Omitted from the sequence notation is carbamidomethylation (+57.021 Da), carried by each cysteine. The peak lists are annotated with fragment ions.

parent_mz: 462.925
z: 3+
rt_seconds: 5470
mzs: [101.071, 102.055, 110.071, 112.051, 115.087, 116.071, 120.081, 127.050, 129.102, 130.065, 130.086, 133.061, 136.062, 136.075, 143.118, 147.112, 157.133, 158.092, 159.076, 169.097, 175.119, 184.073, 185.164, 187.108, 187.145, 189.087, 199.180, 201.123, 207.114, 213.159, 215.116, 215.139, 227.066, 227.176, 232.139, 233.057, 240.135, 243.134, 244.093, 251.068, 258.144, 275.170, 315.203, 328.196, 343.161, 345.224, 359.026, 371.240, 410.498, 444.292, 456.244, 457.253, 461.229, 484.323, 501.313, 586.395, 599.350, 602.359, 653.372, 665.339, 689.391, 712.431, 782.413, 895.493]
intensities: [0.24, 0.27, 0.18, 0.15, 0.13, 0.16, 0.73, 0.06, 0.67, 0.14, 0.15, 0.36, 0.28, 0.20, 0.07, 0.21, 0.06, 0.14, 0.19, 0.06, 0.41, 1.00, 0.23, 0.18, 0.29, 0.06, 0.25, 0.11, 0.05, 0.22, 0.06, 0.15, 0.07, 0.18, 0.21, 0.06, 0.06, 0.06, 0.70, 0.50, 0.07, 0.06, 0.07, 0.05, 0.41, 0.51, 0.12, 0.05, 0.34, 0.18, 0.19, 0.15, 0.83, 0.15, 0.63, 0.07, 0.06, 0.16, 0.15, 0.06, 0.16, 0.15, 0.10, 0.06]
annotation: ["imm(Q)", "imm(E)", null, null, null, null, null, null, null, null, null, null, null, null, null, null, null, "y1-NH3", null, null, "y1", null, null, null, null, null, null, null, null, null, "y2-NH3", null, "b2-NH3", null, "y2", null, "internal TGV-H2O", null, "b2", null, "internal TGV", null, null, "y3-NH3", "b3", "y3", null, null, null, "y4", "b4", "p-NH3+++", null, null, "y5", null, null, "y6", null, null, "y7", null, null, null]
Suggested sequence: DQVLLESTGVIGR (99%)
PTMs: none
Elemental formula: C59H103N17O21
Theoretical neutral mass: 1385.7514 Da
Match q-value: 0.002
Source protein: Arginine biosynthesis bifunctional protein ArgJ, chloroplastic (D9Q98_001810, A0A9D4Z0M1)
Residues: 195-207
Taxon: Chlorella vulgaris
Precursor neutral mass: 1385.753 Da
Order taken from the database: D1-Q2, L5-E6

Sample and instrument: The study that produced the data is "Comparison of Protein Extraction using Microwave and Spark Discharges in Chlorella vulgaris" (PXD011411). The sample is from Chlorella vulgaris. Pellets bead-homogenised in TRIS/NaCl/TCEP buffer with CHAPS rinse; acetone precipitation, TCEP reduction, iodoacetamide alkylation, trypsin digestion, C18 stage-tip desalting; nano-LC reversed-phase C18 245 min gradient on Q Exactive, DDA Top10 HCD, label-free. The protease used was trypsin. Instrument used: Q Exactive. Fragmentation used: HCD.